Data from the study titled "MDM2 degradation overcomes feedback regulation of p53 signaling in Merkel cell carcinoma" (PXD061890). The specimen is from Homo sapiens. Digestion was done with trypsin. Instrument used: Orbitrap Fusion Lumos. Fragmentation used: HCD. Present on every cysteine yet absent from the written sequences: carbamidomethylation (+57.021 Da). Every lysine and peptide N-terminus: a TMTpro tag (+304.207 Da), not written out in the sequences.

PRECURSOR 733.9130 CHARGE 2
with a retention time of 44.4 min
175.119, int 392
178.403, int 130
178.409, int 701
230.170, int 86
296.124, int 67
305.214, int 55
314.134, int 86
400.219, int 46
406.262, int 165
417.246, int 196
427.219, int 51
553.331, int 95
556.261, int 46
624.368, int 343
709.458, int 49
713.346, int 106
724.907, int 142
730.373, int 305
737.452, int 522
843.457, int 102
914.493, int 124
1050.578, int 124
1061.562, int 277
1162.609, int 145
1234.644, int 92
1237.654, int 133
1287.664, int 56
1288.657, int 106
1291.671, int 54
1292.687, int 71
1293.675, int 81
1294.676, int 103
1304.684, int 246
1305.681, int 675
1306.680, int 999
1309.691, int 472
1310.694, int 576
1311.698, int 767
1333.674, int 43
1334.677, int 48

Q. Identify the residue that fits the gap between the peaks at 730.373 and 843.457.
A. Gap: 113.084 | Match: leucine or isoleucine (L/I) | Residue mass: 113.084

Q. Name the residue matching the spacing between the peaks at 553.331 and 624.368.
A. Delta = 71.037; match: alanine (A) (residue mass 71.037).

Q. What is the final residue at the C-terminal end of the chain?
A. Residue: arginine (R).

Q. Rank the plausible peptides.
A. TFALPSELER (confidence 0.99)

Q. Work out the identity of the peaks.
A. [(175.119, "y1"), (296.124, "internal-PSE-H2O"), (305.214, "tag ion"), (314.134, "internal-PSE"), (400.219, "y3-NH3"), (406.262, "b1"), (417.246, "y3"), (427.219, "internal-LPSE"), (553.331, "b2"), (556.261, "internal-PSELE"), (624.368, "b3"), (709.458, "a4"), (713.346, "y6-NH3"), (724.907, "precursor-H2O++"), (730.373, "y6"), (737.452, "b4"), (843.457, "y7"), (914.493, "y8"), (1050.578, "b7"), (1061.562, "y9")]

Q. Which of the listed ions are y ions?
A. y1, y3, y6, y7, y8 and y9.

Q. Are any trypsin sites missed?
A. Count: 0.

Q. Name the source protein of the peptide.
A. Cullin-1 (CUL1, Q13616), residues 552 to 561.

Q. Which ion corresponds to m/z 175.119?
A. Ion y1 is the peak at m/z 175.119: the last residue (R), charge 1+.